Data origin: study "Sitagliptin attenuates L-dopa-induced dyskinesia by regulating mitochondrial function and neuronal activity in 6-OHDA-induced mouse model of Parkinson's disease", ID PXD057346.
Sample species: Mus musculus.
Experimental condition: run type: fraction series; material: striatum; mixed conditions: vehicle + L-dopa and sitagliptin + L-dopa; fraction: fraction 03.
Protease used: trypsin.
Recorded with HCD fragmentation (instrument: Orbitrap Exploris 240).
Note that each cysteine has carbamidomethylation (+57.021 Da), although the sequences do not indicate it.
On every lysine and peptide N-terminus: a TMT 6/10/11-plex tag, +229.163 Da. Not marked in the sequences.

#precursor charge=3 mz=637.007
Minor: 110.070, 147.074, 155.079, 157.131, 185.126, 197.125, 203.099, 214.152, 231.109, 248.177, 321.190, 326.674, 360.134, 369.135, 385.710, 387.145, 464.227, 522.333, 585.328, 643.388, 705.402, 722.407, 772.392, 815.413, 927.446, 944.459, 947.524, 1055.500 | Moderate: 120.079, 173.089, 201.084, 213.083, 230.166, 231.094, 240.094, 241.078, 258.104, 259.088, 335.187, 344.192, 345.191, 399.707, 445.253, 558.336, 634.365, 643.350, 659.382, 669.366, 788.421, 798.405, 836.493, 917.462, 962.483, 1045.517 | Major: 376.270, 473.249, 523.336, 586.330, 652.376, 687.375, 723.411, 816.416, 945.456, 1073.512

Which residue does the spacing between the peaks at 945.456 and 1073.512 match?
The peaks are 128.056 apart, matching glutamine (Q) with residue mass 128.059.

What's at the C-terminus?
It is lysine (K).

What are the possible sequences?
DQLTEEQIAEFK - firm

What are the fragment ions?
y4 = 723.41 | b5 = 816.42 | y2 = 523.34 | b3 = 586.33 | b6 = 945.46 | b4 = 687.38 | b7 = 1073.51 | y3 = 652.38 | y1 = 376.27 | b2 = 473.25 | b4-H2O = 669.37 | cleaved tag = 230.17 | y5 = 836.49 | a5 = 788.42 | int EQ-H2O = 240.09 | a3 = 558.34 | a7 = 1045.52 | a6 = 917.46 | int EE-H2O = 241.08 | b1 = 345.19 | y3-H2O = 634.37 | int EE = 259.09 | b5-H2O = 798.41 | int TE = 231.09 | imm(F) = 120.08 | int EQ = 258.10 | int AE = 201.08 | int TE-H2O = 213.08 | a4 = 659.38 | a2 = 445.25 | int AE-CO = 173.09 | b7-H2O = 1055.50 | int TEE = 360.13 | int IA = 185.13 | y4-H2O = 705.40 | int EEQ-H2O = 369.14 | int IA-CO = 157.13 | int TE-CO = 203.10 | y6-NH3 = 947.52 | b6-H2O = 927.45 | int EEQ = 387.15

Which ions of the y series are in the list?
y1, y2, y3, y4 and y5.

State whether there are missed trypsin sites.
No, none.